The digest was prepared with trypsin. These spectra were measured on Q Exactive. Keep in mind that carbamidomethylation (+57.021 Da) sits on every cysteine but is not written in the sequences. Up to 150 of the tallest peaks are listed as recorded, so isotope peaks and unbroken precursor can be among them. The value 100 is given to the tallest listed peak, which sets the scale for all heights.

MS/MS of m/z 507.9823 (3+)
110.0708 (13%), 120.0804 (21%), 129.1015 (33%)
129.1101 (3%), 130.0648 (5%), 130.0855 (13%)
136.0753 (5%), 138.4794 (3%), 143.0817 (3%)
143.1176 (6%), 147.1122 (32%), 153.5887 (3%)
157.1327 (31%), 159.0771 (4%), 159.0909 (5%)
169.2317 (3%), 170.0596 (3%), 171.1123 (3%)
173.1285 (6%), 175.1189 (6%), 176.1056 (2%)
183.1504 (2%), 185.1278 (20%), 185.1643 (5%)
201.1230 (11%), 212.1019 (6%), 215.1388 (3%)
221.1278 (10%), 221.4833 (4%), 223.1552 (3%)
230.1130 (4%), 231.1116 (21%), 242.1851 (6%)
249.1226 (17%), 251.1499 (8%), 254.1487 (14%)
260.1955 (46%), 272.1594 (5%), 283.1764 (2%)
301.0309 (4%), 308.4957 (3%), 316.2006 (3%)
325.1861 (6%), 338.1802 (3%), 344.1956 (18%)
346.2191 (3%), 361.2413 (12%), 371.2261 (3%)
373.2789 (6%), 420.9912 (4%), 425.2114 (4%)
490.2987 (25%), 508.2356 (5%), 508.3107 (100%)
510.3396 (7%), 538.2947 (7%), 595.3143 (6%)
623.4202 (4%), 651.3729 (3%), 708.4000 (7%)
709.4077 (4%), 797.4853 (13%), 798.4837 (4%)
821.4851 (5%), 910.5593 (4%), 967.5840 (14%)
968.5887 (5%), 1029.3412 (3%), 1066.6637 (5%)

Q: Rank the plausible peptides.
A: LAASLVGISSIHLLK
Estimated confidence: firm

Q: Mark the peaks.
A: 260.1955 (y2) | 129.1015 (y1-18) | 147.1122 (y1) | 157.1327 (a2) | 185.1278 (b2) | 967.5840 (y9) | 254.1487 (internal ASL-18) | 130.0855 (y1-17) | 110.0708 (immonium H) | 797.4853 (y7) | 510.3396 (y4) | 212.1019 (internal AAS-18) | 325.1861 (b4-18) | 373.2789 (y3) | 242.1851 (y2-18) | 272.1594 (internal ASL) | 968.5887 (y9 isotope) | 1066.6637 (y10) | 425.2114 (internal SSIH) | 798.4837 (y7 isotope) | 623.4202 (y5) | 910.5593 (y8) | 230.1130 (internal AAS) | 371.2261 (internal ASLV) | 338.1802 (internal SIH)

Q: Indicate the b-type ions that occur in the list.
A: b2.

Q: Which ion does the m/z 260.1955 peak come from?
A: m/z: 260.1955 | Ion: y2 | Description: the last 2 residues (LK), charge 1+

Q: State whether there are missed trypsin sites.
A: Count: 0.